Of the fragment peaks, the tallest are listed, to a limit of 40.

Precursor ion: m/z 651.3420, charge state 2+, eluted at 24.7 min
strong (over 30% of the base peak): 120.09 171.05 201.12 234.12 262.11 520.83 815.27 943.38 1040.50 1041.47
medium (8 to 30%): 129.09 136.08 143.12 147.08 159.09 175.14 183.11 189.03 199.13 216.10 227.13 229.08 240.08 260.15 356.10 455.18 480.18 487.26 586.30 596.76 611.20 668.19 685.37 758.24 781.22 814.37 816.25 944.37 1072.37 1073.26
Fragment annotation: 147.08 -> y1 | 260.15 -> y2 | 487.26 -> y4 | 586.30 -> y5 | 685.37 -> y6 | 814.37 -> y7 | 943.38 -> y8 | 1040.50 -> y9 | 520.83 -> y9++ | 262.11 -> b2 | 815.27 -> b7 | 129.09 -> y1-H2O | 356.10 -> y3-NH3 | 234.12 -> a2 | 816.25 -> b7 isotope | 944.37 -> y8 isotope | 1041.47 -> y9 isotope
Proposed peptides:
  C(cam)TPEEVVNILK - 99%
Mods: carbamidomethylation on C1 | Precursor error: -0.2 ppm | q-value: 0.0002

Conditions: Organisms in this study: Drosophila melanogaster and Homo sapiens. The peptides come from proteins digested with trypsin. Data acquired on Orbitrap Fusion. Expect fragment mass errors of up to 0.5 m/z.